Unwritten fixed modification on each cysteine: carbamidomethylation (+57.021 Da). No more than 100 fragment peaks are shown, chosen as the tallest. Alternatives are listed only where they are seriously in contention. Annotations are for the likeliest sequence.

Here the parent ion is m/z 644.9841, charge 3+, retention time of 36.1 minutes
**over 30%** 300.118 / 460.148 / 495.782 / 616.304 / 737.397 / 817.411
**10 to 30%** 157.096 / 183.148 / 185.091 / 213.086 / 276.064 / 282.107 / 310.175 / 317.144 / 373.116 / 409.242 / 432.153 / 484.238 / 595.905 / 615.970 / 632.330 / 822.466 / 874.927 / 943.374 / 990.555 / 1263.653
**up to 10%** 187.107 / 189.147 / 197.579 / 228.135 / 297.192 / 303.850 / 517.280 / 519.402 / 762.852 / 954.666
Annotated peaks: 310.175 (y2), 409.242 (y3), 822.466 (y7), 990.555 (y9), 495.782 (y9++), 1263.653 (y12), 632.330 (y12++), 737.397 (y14++), 817.411 (y15++), 874.927 (y16++), 615.970 (y17+++), 185.091 (b2), 300.118 (b3), 460.148 (b4), 943.374 (b9), 762.852 (b15++), 282.107 (b3-H2O), 157.096 (a2), 432.153 (a4), 213.086 (PD internal), 276.064 (DC internal), 297.192 (PAK internal), 373.116 (PDC internal), 484.238 (PLGTD internal), 616.304 (y17+++ isotope)
Peptide call: SPDCPLGTDPAKAVDVYK
Certainty: high
Modifications: only the fixed ones | Molecular formula: C84H133N21O29S | Calculated monoisotopic mass: 1931.9299 Da | Error: +0.3 ppm | Share of listed intensity explained: 89% | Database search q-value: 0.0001 | From protein: Tripeptidyl-peptidase B Serine peptidase MEROPS family S33 (MSMEI_4195, I7G4U3) | Protein positions: 282-299 | Order taken from the database: P5-L6, G7-D9, P10-A11, K12-D15, Y17-K18

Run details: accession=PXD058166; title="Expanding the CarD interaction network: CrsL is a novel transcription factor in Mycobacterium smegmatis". Sampled organism(s): Mycolicibacterium smegmatis. The protease used was trypsin. Spectra were acquired by HCD fragmentation; the instrument was Orbitrap Fusion Lumos.